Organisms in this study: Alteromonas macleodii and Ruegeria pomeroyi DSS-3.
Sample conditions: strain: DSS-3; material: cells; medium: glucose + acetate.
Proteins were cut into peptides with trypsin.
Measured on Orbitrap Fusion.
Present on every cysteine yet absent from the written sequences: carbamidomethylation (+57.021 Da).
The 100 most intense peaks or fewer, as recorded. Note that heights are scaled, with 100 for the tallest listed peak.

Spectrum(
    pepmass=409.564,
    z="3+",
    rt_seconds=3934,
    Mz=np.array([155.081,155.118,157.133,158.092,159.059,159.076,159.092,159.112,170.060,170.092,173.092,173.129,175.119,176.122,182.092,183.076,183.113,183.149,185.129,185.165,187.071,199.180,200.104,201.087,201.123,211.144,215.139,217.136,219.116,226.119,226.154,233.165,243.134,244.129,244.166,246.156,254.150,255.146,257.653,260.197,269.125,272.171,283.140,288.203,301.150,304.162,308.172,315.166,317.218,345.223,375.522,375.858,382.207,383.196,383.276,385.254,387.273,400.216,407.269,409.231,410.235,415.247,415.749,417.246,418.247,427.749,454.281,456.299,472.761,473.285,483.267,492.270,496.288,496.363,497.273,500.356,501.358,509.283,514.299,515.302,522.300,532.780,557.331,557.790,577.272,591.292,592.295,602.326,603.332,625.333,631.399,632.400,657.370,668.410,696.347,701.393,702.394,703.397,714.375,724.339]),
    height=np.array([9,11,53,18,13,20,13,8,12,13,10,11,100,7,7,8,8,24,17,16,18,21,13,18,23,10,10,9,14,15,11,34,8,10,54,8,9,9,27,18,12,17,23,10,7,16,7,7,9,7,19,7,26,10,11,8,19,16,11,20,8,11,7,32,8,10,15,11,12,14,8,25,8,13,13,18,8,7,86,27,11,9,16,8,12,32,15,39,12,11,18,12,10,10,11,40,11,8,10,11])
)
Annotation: 175.119 y1; 304.162 y2; 417.246 y3; 514.299 y4; 257.653 y4(2+); 714.375 y6; 200.104 b2; 301.150 b3; 400.216 b4; 158.092 y1-NH3; 496.288 y4-H2O; 497.273 y4-NH3; 625.333 y5-H2O; 182.092 b2-H2O; 183.076 b2-NH3; 283.140 b3-H2O; 382.207 b4-H2O; 383.196 b4-NH3; 176.122 y1 13C; 418.247 y3 13C; 515.302 y4 13C
Assignment: QATVIAEPLER, 99%
Elemental formula: C53H91N15O18
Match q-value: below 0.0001
Protein: DNA-directed RNA polymerase subunit alpha (rpoA, Q5LW32)
Protein positions: 26-36
Species: Ruegeria pomeroyi
Measured neutral mass: 1225.670 Da
Further peaks fit a co-eluting peptide: ALVDKVEQVAR, charge 3, m/z 409.91; its peaks: 185.129 b2; 246.156 y2; 345.223 y3; 473.285 y4; 602.326 y5; 701.393 y6